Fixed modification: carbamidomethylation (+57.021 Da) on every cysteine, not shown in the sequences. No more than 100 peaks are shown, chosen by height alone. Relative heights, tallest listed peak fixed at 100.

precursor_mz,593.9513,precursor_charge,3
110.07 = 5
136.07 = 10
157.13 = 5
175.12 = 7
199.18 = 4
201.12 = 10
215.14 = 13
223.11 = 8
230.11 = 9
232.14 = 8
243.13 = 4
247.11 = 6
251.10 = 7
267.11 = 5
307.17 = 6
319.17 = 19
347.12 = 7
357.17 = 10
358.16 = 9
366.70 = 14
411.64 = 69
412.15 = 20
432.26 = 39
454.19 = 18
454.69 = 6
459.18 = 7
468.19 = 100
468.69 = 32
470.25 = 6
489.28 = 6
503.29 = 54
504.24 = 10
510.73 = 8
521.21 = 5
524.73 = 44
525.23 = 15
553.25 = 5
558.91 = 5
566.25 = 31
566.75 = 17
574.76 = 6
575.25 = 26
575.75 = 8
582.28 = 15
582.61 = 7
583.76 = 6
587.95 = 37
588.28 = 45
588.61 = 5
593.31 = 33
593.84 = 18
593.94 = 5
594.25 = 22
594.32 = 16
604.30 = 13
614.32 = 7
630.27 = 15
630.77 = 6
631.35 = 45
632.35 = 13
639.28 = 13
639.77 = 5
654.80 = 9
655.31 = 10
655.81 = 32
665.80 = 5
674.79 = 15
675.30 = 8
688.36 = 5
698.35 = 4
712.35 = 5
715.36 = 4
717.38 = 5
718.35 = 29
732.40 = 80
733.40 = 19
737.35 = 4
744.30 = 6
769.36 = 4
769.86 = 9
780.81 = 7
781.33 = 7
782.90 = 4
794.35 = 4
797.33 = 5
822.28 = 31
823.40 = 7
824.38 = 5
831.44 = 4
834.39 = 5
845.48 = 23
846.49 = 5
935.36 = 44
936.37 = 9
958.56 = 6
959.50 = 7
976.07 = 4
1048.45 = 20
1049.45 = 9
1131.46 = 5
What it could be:
  HEHCEELLTQALSGR, probability 99%
Modified residues: only the fixed ones
Monoisotopic mass: 1778.8370 Da
Mass error: -2.8 ppm
Intensity explained: 68%
Bond coverage: 11 of 14
Neutral mass: 1778.832 Da
Fragment assignments: y1 at 175.12; y2 at 232.14; y3 at 319.17; y4 at 432.26; y5 at 503.29; y6 at 631.35; y7 at 732.40; y7++ at 366.70; y8 at 845.48; y9 at 958.56; b2 at 267.11; b5++ at 347.12; b6 at 822.28; b6++ at 411.64; b7 at 935.36; b7++ at 468.19; b8 at 1048.45; b8++ at 524.73; b9++ at 575.25; b10++ at 639.28; b11++ at 674.79; y6-NH3 at 614.32; y6-H2O++ at 307.17; b7-H2O++ at 459.18; b9-H2O++ at 566.25; b10-H2O++ at 630.27; b11-H2O++ at 665.80; precursor-H2O+++ at 587.95; internal-LS at 201.12; internal-LT at 215.14; internal-TQ at 230.11; internal-EL at 243.13; imm(H) at 110.07; b6++ isotope at 412.15; b7++ isotope at 468.69; b8++ isotope at 525.23; b9-H2O++ isotope at 566.75; b9++ isotope at 575.75; precursor-H2O+++ isotope at 588.28; b10-H2O++ isotope at 630.77; y6 isotope at 632.35; y7 isotope at 733.40; y8 isotope at 846.49; b7 isotope at 936.37; b8 isotope at 1049.45

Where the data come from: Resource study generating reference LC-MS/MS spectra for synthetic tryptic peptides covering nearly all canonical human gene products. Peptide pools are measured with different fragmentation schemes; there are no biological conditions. Experimental condition: run type: standard. Tandem mass spectra were obtained by HCD. These are synthetic peptides, not a digest.